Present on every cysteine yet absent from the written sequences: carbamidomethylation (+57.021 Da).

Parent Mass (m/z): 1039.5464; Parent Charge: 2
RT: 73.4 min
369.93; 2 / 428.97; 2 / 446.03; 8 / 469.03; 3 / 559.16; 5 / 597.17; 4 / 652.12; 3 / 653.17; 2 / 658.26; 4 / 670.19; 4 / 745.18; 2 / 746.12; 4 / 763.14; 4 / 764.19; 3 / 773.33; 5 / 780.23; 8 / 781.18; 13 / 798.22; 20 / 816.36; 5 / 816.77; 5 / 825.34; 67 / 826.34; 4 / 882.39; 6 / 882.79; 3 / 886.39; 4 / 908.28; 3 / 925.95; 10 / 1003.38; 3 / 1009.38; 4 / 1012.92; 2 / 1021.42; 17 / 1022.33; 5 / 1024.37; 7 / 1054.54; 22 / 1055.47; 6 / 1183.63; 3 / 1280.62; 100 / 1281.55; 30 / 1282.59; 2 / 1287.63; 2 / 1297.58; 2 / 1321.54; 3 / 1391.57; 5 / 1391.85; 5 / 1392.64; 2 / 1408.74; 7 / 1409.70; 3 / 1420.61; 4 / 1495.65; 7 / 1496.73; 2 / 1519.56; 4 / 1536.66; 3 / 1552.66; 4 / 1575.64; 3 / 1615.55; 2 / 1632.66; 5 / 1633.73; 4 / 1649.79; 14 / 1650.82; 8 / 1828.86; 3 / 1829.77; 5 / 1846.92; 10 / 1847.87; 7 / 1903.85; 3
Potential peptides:
1. VQSNPGSQPEPALDVITIGR [99%]
Mods: none | Molecular formula: C89H148N26O31 | Precursor mass error: -1.0 ppm | Share of listed intensity explained: 81% | Backbone bonds with an ion: 16 of 19 | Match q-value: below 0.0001 | Order taken from the database: V1-Q2, P11-A12, T17-I18
Explained peaks: 446.03 y4 | 559.16 y5 | 652.12 b7-18 | 658.26 y6 | 670.19 b7 | 773.33 y7 | 780.23 b8-18 | 781.18 b8-17 | 798.22 b8 | 825.34 y16^2+ | 882.39 y17^2+ | 886.39 y8 | 925.95 y18^2+ | 1024.37 b10 | 1054.54 y10 | 1055.47 y10 isotope | 1183.63 y11 | 1280.62 y12 | 1281.55 y12 isotope | 1287.63 b13-18 | 1391.57 y13-17 | 1408.74 y13 | 1409.70 y13 isotope | 1420.61 b14 | 1495.65 y14 | 1496.73 y14 isotope | 1519.56 b15 | 1552.66 y15 | 1632.66 b16 | 1633.73 b16 isotope | 1649.79 y16 | 1650.82 y16 isotope | 1828.86 b18-18 | 1829.77 b18-17 | 1846.92 b18 | 1847.87 b18 isotope | 1903.85 b19

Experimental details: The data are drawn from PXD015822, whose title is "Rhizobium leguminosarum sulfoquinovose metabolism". In terms of species, the sample is from Rhizobium cf. leguminosarum. Recorded for this sample: material: whole cell lysate; treatment: sulfoquinovose. The protease used was trypsin. Instrument: LTQ Orbitrap Elite; fragmentation: CID. Fragment tolerance: 0.5 m/z.